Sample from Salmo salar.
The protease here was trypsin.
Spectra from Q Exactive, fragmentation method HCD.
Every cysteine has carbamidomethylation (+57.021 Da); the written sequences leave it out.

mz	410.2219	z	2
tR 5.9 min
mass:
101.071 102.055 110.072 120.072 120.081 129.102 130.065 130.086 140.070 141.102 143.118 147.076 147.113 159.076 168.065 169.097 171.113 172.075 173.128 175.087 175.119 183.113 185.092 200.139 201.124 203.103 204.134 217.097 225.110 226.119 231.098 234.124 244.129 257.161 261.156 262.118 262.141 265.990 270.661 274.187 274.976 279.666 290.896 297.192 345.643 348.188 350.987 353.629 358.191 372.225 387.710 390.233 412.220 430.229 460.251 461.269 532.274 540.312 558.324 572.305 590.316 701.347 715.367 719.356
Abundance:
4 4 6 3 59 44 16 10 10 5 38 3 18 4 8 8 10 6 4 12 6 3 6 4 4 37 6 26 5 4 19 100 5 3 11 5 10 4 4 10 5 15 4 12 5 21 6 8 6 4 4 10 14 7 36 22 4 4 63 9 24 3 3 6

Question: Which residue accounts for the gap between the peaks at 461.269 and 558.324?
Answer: Gap 97.055: proline (P), residue mass 97.053.

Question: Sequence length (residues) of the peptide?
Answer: The peptide has 7 residues.

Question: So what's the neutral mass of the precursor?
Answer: Subtract 1.00728 from the m/z and multiply the result by 2: 818.429 Da.

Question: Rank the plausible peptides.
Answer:
  NFPAKDK (confidence 0.95)

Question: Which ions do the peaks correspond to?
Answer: 147.113 (y1), 262.141 (y2), 390.233 (y3), 461.269 (y4), 558.324 (y5), 279.666 (y5++), 262.118 (b2), 129.102 (y1-H2O), 130.086 (y1-NH3), 244.129 (y2-H2O), 372.225 (y3-H2O), 540.312 (y5-H2O), 270.661 (y5-H2O++), 234.124 (a2), 297.192 (int PAK), 412.220 (int PAKD), 120.081 (imm. F)
Probable second peptide in the scan: TEELSGGK, charge 2, m/z 410.71; its peaks: 204.134 (y2), 231.098 (b2), 261.156 (y3), 348.188 (y4), 590.316 (y6), 719.356 (y7)